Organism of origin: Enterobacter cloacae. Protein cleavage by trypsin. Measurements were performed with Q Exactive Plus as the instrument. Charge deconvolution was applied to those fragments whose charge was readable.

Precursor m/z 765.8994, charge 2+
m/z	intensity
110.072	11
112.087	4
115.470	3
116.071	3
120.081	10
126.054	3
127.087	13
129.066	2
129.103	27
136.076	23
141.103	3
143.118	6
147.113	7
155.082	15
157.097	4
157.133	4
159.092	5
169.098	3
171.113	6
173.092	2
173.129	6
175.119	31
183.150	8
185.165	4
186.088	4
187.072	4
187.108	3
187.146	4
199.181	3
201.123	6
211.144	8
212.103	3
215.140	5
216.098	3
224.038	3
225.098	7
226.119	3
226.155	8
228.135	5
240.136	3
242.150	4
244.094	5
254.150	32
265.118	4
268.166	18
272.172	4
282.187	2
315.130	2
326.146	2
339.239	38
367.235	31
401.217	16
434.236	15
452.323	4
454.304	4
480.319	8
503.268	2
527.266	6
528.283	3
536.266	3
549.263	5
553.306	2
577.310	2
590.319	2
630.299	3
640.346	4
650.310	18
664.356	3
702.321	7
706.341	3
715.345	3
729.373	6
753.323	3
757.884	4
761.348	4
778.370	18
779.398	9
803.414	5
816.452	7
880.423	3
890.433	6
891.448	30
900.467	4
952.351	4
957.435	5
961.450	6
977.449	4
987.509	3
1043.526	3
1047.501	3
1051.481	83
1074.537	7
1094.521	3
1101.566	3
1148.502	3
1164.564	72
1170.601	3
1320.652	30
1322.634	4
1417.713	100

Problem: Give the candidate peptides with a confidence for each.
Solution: LPGVIC[Carbamidomethyl]LQTDTASR
P(correct): 99%

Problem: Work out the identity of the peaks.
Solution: 175.119 is y1 +R, 434.236 is y4 +TAS, 549.263 is y5 +D, 650.310 is y6 +T, 778.370 is y7 +Q, 891.448 is y8 +L, 1051.481 is y9 +C[Carbamidomethyl], 1164.564 is y10 +I, 1320.652 is y12 +GV, 1417.713 is y13 +P, 211.144 is b2 +LP, 268.166 is b3 +G, 367.235 is b4 +V, 480.319 is b5 +I, 640.346 is b6 +C[Carbamidomethyl], 761.348 is y7-NH3, 183.150 is a2, 339.239 is a4, 452.323 is a5, 127.087 is internal PG-CO, 129.103 is internal GV-CO, 155.082 is internal PG, 157.097 is internal GV, 173.092 is internal TA, 242.150 is internal LQ, 254.150 is internal PGV, 527.266 is internal PGVIC[Carbamidomethyl], 112.087 is Imm-R-NH3

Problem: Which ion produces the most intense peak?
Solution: The ion at m/z 1417.713 is y13, corresponding to the last 13 residues (PGVICLQTDTASR), charge 1+.